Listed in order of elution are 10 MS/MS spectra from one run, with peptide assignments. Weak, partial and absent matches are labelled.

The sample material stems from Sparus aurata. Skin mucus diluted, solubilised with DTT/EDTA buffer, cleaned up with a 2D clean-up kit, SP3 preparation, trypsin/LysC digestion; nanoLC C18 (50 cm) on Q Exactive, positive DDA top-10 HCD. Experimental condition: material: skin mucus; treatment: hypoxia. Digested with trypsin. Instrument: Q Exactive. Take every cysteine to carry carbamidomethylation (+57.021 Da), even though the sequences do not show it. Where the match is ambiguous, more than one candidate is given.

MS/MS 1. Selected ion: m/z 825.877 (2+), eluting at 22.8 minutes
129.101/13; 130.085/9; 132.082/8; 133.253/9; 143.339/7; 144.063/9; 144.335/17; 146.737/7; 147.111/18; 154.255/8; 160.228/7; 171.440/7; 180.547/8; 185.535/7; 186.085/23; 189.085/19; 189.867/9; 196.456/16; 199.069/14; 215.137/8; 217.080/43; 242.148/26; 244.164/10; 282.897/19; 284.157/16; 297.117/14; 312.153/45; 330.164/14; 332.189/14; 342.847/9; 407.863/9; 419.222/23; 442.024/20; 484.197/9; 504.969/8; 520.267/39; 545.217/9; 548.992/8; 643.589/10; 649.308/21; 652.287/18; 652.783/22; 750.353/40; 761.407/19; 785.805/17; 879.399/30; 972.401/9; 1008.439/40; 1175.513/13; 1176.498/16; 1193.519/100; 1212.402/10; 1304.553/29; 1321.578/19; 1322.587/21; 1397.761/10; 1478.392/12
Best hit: DTIQGQEETETSGQK
Confidence: 0.99
Other contenders: none found
Matched intensity: 67% | Cleavages seen: 11 of 14 | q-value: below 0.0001 | Protein: Zgc:152774 (zgc:152774, A0A671W0X2) | Taxon: Sparus aurata
Annotated peaks:
- y11+, 1193.52
- b3-H2O+, 312.15
- b2+, 217.08
- y9+, 1008.44
- y7+, 750.35
- y5+, 520.27
- y8+, 879.40
- y12-NH3+, 1304.55
- int. IQ, 242.15
- y4+, 419.22
- int. QG, 186.09
- y12-NH3++, 652.78
- y6+, 649.31
- y12+ isotope, 1322.59
- y12+, 1321.58
- a2+, 189.09
- y12-H2O++, 652.29
- y1+, 147.11
- y11-NH3+, 1176.50
- b2-H2O+, 199.07
- b3+, 330.16
- y3+, 332.19
- y11-H2O+, 1175.51
- y1-H2O+, 129.10
- y1-NH3+, 130.09
- int. TI, 215.14

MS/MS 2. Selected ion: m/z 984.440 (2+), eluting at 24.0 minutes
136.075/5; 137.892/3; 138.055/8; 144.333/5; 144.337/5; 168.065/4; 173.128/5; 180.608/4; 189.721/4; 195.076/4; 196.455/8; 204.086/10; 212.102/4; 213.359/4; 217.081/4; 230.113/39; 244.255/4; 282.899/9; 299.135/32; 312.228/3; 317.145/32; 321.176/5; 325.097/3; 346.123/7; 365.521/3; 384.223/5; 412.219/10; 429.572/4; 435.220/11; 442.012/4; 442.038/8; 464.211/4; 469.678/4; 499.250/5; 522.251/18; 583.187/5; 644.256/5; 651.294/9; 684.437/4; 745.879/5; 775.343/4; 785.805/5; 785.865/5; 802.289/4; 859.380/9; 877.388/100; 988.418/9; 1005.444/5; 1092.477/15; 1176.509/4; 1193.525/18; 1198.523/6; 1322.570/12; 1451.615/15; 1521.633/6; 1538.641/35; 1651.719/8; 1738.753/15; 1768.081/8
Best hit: TQSISEETSQPEESGGSSK
Confidence: 0.99
Other contenders: none found
Matched intensity: 70% | Cleavages seen: 13 of 18 | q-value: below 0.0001 | Protein: Bridging integrator 2b (bin2b, A0A671V3D0) | Taxon: Sparus aurata
Annotated peaks:
- y9+, 877.39
- b2+, 230.11
- y15+, 1538.64
- b3-H2O+, 299.14
- b3+, 317.15
- y6+, 522.25
- y12+, 1193.53
- y11+, 1092.48
- y14+, 1451.62
- y17+, 1738.75
- y13+, 1322.57
- y5+, 435.22
- b4-H2O+, 412.22
- y10-NH3+, 988.42
- y7+, 651.29
- y16+, 1651.72
- int. SEE, 346.12
- y10+, 1005.44
- b5-H2O+, 499.25
- y3+, 321.18
- int. SE, 217.08
- b7+, 775.34
- y12-NH3+, 1176.51
- b2-H2O+, 212.10

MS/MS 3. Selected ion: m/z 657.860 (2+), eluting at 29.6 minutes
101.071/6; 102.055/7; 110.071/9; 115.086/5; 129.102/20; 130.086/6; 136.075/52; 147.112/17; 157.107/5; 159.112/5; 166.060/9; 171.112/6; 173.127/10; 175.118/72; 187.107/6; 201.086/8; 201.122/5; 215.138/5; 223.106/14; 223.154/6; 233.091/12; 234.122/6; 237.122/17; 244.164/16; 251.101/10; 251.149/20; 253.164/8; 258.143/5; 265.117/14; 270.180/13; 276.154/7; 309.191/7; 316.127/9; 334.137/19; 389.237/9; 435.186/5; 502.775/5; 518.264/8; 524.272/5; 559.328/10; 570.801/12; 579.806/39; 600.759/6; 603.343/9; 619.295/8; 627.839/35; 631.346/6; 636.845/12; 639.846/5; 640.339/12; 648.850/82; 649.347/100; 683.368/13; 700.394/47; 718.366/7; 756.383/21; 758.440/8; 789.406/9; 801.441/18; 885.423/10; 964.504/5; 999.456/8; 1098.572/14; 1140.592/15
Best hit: LREELDEVRR
Confidence: 0.90
Other contenders: none found
Matched intensity: 35% | Cleavages seen: 3 of 9 | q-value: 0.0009 | Protein: Periplakin (PPL, A0A671V0I1) | Taxon: Sparus aurata
Annotated peaks:
- prec-NH3++, 649.35
- prec-H2O++, 648.85
- y1+, 175.12
- b6+, 756.38
- b9+, 1140.59
- b9++, 570.80
- y4+, 559.33
- b7+, 885.42
- b2-NH3+, 253.16
- E immonium, 102.06
- y1-H2O+, 157.11

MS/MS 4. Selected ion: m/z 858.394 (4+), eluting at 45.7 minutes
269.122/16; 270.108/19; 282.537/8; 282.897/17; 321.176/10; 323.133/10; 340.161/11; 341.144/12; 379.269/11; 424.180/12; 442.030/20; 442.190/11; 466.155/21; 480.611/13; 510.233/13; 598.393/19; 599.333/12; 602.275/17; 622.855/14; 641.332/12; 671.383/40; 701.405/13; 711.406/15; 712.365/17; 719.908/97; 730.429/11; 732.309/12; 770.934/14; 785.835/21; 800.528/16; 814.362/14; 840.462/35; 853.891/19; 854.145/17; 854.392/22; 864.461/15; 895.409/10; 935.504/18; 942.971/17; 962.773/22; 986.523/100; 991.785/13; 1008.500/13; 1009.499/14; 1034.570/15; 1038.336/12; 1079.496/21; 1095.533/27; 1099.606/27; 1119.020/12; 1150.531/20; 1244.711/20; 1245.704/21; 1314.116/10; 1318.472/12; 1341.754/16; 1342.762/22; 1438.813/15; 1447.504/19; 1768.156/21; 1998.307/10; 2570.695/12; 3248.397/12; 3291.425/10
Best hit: QGTATSPSGGKGGDDDDDDDTPPPIVAPRPEHTK
Confidence: 0.60
Other contenders: another sequence or form (prob. 0.40)
Annotated peaks:
- y13++, 719.91
- y12++, 671.38
- prec-NH3++++ isotope, 854.39
- y12+ isotope, 1342.76
- y11+ isotope, 1245.70
- y11+, 1244.71
- b3-NH3+, 270.11
- prec-H2O++++, 853.89
- y8+, 935.50
- prec-NH3++++, 854.15
- y17++, 942.97
- y12+, 1341.75
- b3-H2O+, 269.12
- y13+, 1438.81
- y7+, 864.46
- y9+, 1034.57
- y11++, 622.86
- b4-NH3+, 341.14
- b5-NH3+, 442.19
- b4-H2O+, 340.16

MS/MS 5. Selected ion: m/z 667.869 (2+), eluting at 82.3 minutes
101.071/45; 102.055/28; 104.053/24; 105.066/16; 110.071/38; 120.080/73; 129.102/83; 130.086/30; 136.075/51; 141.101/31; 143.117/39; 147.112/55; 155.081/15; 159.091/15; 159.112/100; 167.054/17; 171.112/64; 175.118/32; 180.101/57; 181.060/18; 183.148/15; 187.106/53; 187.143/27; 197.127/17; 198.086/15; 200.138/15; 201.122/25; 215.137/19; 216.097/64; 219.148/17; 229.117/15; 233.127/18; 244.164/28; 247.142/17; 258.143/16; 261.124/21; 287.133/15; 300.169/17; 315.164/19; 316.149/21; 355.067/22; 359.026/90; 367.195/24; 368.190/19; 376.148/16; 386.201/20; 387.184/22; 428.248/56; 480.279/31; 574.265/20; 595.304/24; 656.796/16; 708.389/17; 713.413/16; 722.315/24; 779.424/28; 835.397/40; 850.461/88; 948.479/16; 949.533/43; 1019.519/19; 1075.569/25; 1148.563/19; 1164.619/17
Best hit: VASQVAALDLGYK
Confidence: 0.99
Other contenders: none found
Matched intensity: 37% | Cleavages seen: 10 of 12 | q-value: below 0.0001 | Protein: NADH-ubiquinone oxidoreductase 75 kDa subunit, mitochondrial (NDUFS1, A0A671UI22) | Taxon: Sparus aurata
Annotated peaks:
- y8+, 850.46
- y1-H2O+, 129.10
- b2+, 171.11
- y1+, 147.11
- Y immonium, 136.08
- Q immonium, 101.07
- y9+, 949.53
- a2+, 143.12
- y4+, 480.28
- y1-NH3+, 130.09
- y7+, 779.42
- y5+, 595.30
- y3+, 367.20
- b4+, 386.20
- b4-H2O+, 368.19
- int. SQV, 315.16
- y6+, 708.39
- y11+, 1164.62
- b3+, 258.14
- int. ASQ, 287.13
Looks chimeric with: SVEAILEESTEK (2+), giving b2+ 187.11, b3+ 316.15, b4+ 387.18, y6+ 722.32, y7+ 835.40, y8+ 948.48, y9+ 1019.52, y10+ 1148.56

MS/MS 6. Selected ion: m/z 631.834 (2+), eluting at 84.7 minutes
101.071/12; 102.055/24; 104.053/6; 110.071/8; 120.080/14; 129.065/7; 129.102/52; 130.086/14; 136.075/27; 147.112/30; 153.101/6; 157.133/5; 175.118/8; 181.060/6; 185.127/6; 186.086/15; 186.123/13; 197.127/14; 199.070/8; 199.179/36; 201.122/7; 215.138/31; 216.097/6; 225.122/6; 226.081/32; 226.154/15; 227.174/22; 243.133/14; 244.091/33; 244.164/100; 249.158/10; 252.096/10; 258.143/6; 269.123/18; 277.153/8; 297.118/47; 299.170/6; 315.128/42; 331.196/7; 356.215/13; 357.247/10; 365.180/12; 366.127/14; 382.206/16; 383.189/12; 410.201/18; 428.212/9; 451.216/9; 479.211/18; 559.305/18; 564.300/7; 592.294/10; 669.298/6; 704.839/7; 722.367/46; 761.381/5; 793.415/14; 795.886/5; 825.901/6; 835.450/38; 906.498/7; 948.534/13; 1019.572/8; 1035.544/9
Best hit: ENALLYSDIPK
Confidence: 0.99
Other contenders: none found
Matched intensity: 68% | Cleavages seen: 8 of 10 | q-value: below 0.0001 | Protein: dipeptidyl-peptidase IV (DPP9, A0A671VDL2) | Taxon: Sparus aurata
Annotated peaks:
- y2+, 244.16
- y1-H2O+, 129.10
- b3-H2O+, 297.12
- y6+, 722.37
- b3+, 315.13
- y7+, 835.45
- int. LL-CO, 199.18
- b2+, 244.09
- b2-H2O+, 226.08
- y1+, 147.11
- Y immonium, 136.08
- a1+, 102.06
- int. LL, 227.17
- y5+, 559.31
- int. LYSD, 479.21
- b4-H2O+, 410.20
- int. NA, 186.09
- y2-H2O+, 226.15
- y1-NH3+, 130.09
- int. YSD, 366.13
- y8+, 948.53
- y3+, 357.25
- int. LY-CO, 249.16
- b4+, 428.21
- int. LY, 277.15
- y9+, 1019.57
- int. AL, 185.13
- int. NAL, 299.17
- a2+, 216.10
- int. AL-CO, 157.13

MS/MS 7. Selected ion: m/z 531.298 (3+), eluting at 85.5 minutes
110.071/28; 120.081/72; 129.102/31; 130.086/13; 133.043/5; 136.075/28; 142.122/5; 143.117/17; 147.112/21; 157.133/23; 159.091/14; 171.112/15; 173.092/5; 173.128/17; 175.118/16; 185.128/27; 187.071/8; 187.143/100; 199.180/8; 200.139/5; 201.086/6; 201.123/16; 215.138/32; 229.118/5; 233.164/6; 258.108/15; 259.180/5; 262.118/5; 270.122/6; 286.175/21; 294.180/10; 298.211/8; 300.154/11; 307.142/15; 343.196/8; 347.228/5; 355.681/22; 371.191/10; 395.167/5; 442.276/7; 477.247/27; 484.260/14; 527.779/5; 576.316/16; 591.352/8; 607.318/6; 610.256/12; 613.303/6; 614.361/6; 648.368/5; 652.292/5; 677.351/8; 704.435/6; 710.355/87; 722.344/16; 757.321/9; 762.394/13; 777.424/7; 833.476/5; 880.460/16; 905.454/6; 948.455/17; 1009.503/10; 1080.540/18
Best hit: TIAIIAEGIPEAHTR
Confidence: 0.99
Other contenders: none found
Matched intensity: 41% | Cleavages seen: 9 of 14 | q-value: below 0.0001 | Protein: ATP-citrate synthase (ACLY, A0A671XM43) | Taxon: Sparus aurata
Annotated peaks:
- a2+, 187.14
- y6+, 710.36
- b2+, 215.14
- H immonium, 110.07
- y6++, 355.68
- b3+, 286.18
- y10+, 1080.54
- y1+, 175.12
- y8+, 880.46
- int. AEG, 258.11
- y4+, 484.26
- int. EGI, 300.15
- y9+, 1009.50
- int. IAEG, 371.19
- int. IAI, 298.21
- y5+, 613.30

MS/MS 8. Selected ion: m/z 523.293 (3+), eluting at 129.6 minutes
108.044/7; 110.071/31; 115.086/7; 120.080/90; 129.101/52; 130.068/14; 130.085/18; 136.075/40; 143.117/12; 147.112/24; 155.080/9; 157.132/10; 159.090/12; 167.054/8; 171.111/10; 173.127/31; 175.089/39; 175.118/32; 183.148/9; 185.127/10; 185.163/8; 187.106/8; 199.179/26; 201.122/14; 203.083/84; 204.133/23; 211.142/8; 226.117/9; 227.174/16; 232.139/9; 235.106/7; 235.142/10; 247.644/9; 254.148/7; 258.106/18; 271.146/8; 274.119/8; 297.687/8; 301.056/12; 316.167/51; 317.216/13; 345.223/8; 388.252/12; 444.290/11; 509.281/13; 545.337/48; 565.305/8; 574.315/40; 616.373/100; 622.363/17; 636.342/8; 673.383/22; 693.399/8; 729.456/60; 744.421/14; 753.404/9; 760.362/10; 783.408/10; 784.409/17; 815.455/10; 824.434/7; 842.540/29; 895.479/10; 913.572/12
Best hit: KHGSVIMAAVGEAIGK
Confidence: 0.99
Other contenders: none found
Matched intensity: 31% | Cleavages seen: 10 of 15 | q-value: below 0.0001 | Protein: Alpha-2 globin (Q19LH2) | Taxon: Sparus aurata
Annotated peaks:
- y1-H2O+, 129.10
- int. IMA, 316.17
- y6+, 574.32
- H immonium, 110.07
- y1+, 147.11
- y2+, 204.13
- y7+, 673.38
- y1-NH3+, 130.09
- int. GEA, 258.11
- b6+, 622.36
- y8+, 744.42
- y3+, 317.22
- b5+, 509.28
- y4+, 388.25
- y9+, 815.46
- b9+, 895.48
- b7+, 753.40
- y2-NH3+, 187.11
- int. MAA, 274.12
- b8+, 824.43

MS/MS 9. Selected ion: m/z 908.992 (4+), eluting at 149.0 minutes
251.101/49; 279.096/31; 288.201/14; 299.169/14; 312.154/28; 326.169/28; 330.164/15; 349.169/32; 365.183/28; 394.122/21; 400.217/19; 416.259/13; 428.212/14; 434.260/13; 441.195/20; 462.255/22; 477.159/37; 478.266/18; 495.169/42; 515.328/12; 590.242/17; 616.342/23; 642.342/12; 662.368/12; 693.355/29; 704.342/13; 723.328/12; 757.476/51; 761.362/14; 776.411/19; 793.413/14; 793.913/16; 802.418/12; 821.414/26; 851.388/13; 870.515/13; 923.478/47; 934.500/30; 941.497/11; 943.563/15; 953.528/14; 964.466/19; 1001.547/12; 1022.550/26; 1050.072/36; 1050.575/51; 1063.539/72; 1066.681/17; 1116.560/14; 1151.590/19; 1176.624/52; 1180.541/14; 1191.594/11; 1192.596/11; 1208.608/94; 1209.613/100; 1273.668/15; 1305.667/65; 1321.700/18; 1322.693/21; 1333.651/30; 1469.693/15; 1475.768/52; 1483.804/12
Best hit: ETVPEVDPNAQLLQPPPPINPLDTNWPLLTVSK
Confidence: 0.90
Other contenders: none found
Matched intensity: 16% | Cleavages seen: 9 of 32 | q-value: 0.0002 | Protein: Coatomer subunit alpha (COPA, A0A671W9R9) | Taxon: Sparus aurata
Annotated peaks:
- y19++ isotope, 1050.58
- y7+, 757.48
- y19++, 1050.07
- b3-H2O+, 312.15
- y11+, 1273.67
- b3+, 330.16
- y8+, 943.56
- b11+, 1180.54
- y4+, 434.26
- y18++, 1001.55
- y13+, 1483.80

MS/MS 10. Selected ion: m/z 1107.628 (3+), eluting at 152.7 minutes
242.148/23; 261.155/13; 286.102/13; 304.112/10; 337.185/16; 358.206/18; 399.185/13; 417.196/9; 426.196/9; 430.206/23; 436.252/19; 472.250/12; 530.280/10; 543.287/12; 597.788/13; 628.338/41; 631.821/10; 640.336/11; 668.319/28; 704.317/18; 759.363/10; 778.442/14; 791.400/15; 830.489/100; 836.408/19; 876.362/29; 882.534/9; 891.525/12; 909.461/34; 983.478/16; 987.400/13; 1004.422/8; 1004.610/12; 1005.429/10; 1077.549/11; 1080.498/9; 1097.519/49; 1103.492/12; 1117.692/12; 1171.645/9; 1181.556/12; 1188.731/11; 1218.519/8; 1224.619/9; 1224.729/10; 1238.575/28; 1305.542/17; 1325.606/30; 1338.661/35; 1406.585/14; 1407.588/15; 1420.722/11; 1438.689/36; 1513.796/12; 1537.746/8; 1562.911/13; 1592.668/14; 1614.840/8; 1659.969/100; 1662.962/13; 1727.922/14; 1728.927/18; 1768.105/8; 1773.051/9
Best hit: LQPPSGSELPAFNPILPPAAVTQILLLANPNK
Confidence: 0.90
Other contenders: none found
Matched intensity: 40% | Cleavages seen: 15 of 31 | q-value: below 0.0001 | Protein: Golgi associated, gamma adaptin ear containing, ARF binding protein 1 (GGA1, A0A671UX14) | Taxon: Sparus aurata
Annotated peaks:
- y16++, 830.49
- y16+, 1659.97
- b13+, 1338.66
- b9+, 909.46
- int. PAFN, 430.21
- b2+, 242.15
- b4+, 436.25
- y3+, 358.21
- int. PPAA, 337.19
- y15+, 1562.91
- y2+, 261.16
- y4+, 472.25
- y5+, 543.29
- b11+, 1077.55
- y11+, 1224.73
- y8+, 882.53
- int. PPSGS, 426.20
- y17+, 1773.05
- b12+, 1224.62
Looks chimeric with: DSTLIMQLLRDNLTLWTSDVQGDGEEQNK (3+), giving b3+ 304.11, b4+ 417.20, b5+ 530.28, y6+ 704.32, y8+ 876.36, y9+ 1004.42, y10+ 1103.49, b10+ 1171.65, y11+ 1218.52, y12+ 1305.54, b13+ 1513.80, y14+ 1592.67, b14+ 1614.84, b15+ 1727.92